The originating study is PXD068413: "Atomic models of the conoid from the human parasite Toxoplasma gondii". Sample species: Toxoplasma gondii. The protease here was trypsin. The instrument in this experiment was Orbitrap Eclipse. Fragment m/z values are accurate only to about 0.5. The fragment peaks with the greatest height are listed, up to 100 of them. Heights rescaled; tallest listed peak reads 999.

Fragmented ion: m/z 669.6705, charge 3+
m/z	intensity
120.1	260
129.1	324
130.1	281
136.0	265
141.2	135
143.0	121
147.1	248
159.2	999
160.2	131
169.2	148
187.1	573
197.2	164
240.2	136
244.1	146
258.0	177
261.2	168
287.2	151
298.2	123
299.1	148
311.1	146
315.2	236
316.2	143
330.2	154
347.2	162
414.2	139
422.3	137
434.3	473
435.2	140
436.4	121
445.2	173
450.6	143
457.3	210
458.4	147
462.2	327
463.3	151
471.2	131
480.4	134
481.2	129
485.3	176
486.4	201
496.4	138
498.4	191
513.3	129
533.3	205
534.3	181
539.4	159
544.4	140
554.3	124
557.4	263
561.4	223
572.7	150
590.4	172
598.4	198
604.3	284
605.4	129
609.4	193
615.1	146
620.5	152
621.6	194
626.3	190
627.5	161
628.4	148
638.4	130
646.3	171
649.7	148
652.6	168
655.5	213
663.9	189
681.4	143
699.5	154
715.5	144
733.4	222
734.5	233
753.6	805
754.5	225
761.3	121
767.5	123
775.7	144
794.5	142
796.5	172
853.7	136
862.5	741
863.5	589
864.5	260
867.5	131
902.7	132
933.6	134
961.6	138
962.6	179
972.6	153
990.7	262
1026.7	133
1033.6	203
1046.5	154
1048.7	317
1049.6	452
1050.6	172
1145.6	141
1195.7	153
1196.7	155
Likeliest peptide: SVQSTPVLM(ox)SVEEAVSAEK 0.99
Error: +0.9 ppm; Protein: Formation of crista junctions protein 1 (TGME49_213670, S8F910); Residues: 402-420; Taxon: Toxoplasma gondii
Peak identities: 147.1 [y1], 347.2 [y3], 434.3 [y4], 533.3 [y5], 604.3 [y6], 733.4 [y7], 862.5 [y8], 961.6 [y9], 1048.7 [y10], 598.4 [y11++], 187.1 [b2], 315.2 [b3], 480.4 [b9++], 1046.5 [b10], 1145.6 [b11], 129.1 [y1-H2O], 330.2 [y3-NH3], 485.3 [b5-H2O], 681.4 [b7-H2O], 159.2 [a2], 287.2 [a3], 794.5 [b8-H2O or y15-H2O++], 435.2 [y4 13C], 605.4 [y6 13C]